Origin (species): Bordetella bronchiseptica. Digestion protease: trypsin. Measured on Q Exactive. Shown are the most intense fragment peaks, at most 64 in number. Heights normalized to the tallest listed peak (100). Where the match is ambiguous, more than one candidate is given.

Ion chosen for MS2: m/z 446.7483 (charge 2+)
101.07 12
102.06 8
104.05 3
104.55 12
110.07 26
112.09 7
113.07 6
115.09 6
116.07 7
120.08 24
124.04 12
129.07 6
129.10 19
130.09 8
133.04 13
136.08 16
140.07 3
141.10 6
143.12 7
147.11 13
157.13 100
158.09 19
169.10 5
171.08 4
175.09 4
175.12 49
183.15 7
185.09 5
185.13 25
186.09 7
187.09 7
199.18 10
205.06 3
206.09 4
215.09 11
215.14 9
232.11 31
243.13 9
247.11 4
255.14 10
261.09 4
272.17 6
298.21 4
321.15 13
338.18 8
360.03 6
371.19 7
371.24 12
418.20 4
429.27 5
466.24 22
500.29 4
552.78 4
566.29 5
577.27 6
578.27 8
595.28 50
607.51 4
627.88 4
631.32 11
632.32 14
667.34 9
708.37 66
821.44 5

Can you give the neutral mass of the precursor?
(m/z − 1.00728) × 2 = 891.482 Da.

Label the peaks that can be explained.
y1 +R (175.12), y2 +Y (338.18), y3 +Q (466.24), y4 +E (595.28), y5 +I (708.37), b2 +AL (185.13), b3 +I (298.21), y1-NH3 (158.09), y2-NH3 (321.15), y4-H2O (577.27), a2 (157.13), IE-CO internal (215.14), IE internal (243.13), IEQ internal (371.19), imm Q (101.07), imm E (102.06), imm R-NH3 (112.09), imm Y (136.08)

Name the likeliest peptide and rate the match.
{"ALIEQYR": "99%"}

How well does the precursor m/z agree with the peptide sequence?
The deviation from the calculated m/z of 446.7480 is +0.7 ppm.

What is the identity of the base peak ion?
m/z 157.13 is identified as a2, representing the first 2 residues (AL), charge 1+, minus CO.

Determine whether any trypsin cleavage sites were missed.
No.